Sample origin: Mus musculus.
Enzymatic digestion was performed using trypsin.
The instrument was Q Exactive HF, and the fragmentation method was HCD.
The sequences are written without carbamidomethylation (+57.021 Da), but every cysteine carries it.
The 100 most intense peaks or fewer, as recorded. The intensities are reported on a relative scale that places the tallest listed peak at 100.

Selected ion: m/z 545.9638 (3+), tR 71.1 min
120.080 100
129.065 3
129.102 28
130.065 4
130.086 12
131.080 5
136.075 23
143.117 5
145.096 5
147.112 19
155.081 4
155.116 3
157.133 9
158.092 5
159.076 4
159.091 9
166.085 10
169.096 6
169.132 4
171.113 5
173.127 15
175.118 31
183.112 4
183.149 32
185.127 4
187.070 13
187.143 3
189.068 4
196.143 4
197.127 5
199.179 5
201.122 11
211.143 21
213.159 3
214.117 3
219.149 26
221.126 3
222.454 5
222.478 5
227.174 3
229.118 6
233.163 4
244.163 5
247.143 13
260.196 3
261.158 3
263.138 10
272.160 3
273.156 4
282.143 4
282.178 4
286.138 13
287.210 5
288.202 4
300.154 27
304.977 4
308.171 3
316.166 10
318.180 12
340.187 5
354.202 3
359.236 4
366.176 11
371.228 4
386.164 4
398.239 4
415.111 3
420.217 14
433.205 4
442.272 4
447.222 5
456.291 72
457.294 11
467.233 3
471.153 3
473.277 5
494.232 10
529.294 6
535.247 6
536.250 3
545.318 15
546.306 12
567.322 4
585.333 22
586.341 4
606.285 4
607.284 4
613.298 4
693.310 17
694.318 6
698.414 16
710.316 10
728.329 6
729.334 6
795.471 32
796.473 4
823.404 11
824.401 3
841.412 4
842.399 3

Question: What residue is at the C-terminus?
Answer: Arginine, written R.

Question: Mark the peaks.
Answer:
ion	m/z
y1 +R	175.118
y2 +L	288.202
y3 +A	359.236
y4 +P	456.291
y5 +E	585.333
y6 +L	698.414
y7 +P	795.471
y7^2	398.239
b2 +LD	229.118
b3 +H	366.176
b4 +Q	494.232
b6 +FS	728.329
b7 +L	841.412
y1-NH3	158.092
y5-H2O	567.322
b6-H2O	710.316
b7-H2O	823.404
a2	201.122
PAL internal	282.178
PLE internal	340.187
imm F	120.080
y4 isotope	457.294
y5 isotope	586.341
y7 isotope	796.473
b7-H2O isotope	824.401

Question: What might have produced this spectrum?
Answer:
#1 LDHQFSLPLEPALR: high